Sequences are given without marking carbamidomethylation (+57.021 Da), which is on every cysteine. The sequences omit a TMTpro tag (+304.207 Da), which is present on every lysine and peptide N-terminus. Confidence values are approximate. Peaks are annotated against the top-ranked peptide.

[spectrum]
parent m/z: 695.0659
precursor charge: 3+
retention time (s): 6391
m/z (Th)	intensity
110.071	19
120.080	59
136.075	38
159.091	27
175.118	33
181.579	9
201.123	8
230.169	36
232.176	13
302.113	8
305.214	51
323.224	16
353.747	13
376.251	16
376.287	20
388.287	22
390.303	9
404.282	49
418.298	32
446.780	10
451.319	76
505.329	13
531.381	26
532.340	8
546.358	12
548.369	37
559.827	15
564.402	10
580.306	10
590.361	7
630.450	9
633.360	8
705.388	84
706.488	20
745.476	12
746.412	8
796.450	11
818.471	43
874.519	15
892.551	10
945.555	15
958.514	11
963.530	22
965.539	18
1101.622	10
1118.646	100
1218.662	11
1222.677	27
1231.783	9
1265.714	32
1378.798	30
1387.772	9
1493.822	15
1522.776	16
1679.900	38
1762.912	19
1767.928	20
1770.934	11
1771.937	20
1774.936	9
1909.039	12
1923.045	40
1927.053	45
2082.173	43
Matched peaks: 175.118 (y1+ +R), 706.488 (y3+ +KV), 353.747 (y3++), 892.551 (y5+ +AD), 446.780 (y5++), 1118.646 (y7+ +PE), 559.827 (y7++), 1265.714 (y8+ +F), 633.360 (y8++), 1378.798 (y9+ +L), 1493.822 (y10+ +D), 1679.900 (y11+ +W), 404.282 (b1+ +V), 590.361 (b2+ +W), 705.388 (b3+ +D), 818.471 (b4+ +L), 965.539 (b5+ +F), 1101.622 (y7-NH3+), 376.287 (a1+), 302.113 (internal-WD), 120.080 (imm F), 159.091 (imm W), 305.214 (cleaved tag)
Best hit: VWDLFPEADKVR
Est. probability: 0.99
Close rivals: none found
Chemical formula: C85[13C]14H153N19[15N]4O25 | Calculated mass: 2082.1759 Da | Mass error: -0.0 ppm | Cleavages seen: 8 of 11 | Taxon: Mus musculus | Residues whose order the peaks leave open: P6-E7, A8-D9, K10-V11

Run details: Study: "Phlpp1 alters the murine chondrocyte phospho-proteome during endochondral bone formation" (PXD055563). Origin (species): Mus musculus. Sample details: material: chondrocytes; extract: total protein (unenriched); fraction: 02. Proteins were cut into peptides with trypsin. Note that the instrument was Orbitrap Fusion Lumos.